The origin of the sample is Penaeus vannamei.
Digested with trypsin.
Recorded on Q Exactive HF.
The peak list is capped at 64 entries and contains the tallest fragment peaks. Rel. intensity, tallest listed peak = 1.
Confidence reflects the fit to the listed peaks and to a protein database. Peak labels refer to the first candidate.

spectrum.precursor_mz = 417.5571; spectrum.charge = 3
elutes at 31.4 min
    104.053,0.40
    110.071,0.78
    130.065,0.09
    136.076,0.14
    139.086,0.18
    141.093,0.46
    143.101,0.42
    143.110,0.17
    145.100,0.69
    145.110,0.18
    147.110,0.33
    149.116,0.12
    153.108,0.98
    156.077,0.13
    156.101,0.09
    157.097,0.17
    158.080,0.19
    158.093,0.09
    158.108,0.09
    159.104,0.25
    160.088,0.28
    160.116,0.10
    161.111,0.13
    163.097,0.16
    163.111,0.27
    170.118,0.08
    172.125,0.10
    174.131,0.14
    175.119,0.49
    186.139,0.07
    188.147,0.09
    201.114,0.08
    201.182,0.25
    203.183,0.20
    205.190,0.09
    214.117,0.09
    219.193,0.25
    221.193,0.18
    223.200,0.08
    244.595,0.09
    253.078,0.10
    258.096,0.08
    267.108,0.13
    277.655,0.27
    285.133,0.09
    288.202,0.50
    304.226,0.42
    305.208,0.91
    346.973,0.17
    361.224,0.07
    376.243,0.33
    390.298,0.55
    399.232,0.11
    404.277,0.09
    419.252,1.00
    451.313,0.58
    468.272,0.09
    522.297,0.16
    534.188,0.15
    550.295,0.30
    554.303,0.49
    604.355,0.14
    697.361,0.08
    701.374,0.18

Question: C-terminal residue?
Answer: Arginine, i.e. R.

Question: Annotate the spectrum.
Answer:
y1 175.119
y2 288.202
y4 554.303
y4++ 277.655
y5 701.374
b1 419.252
b2 550.295
b3 697.361
y1-NH3 158.093
y3-H2O 399.232
a2 522.297
imm(M) 104.053
imm(H) 110.071

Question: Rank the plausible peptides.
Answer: [+304.2054]-NMFHELR [very strong, 98%]

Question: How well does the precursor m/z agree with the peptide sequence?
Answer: By calculation the m/z is 417.5588, which means an error of -4.0 ppm.

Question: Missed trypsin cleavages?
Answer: Missed cleavages: none.

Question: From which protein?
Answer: Protein Kr-h2 (C7M84_022150, A0A3R7MJV6), residues 219 to 225.